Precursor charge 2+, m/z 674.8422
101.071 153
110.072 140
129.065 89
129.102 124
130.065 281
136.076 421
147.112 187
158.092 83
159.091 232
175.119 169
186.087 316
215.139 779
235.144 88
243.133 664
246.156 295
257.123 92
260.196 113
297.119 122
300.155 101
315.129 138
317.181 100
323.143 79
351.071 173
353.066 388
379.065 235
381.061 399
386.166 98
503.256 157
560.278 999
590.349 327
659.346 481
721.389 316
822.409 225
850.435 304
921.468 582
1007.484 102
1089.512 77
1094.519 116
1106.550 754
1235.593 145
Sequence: IEGQAEMGSSVLK
P(correct): 99%
Mods: none
Chemical formula: C56H97N15O21S
Intensity explained: 51%
Bonds covered: 9 of 12
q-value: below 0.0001
Observed mass: 1347.670 Da
Order not shown by the fragments: G8-V11
Peak labels: y1 147.112, y2 260.196, y6 590.349, y7 721.389, y8 850.435, y9 921.468, y11 1106.550, y12 1235.593, b2 243.133, b3 300.155, y1-H2O 129.102, y11-NH3 1089.512, a2 215.139, internal GQ-CO 158.092, internal GQ 186.087, internal GQA 257.123, internal EGQ-H2O 297.119, internal EGQ 315.129, internal EGQA 386.166, immonium Q 101.071

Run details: The sample is from Arabidopsis thaliana. Conditions of this sample: material: seedlings; time: 8 days growth, 6 h biotin labelling; medium: liquid medium; extract: streptavidin-purified biotinylated proteins, on-bead trypsin digest. The protease here was trypsin. Data acquired on Q Exactive Plus.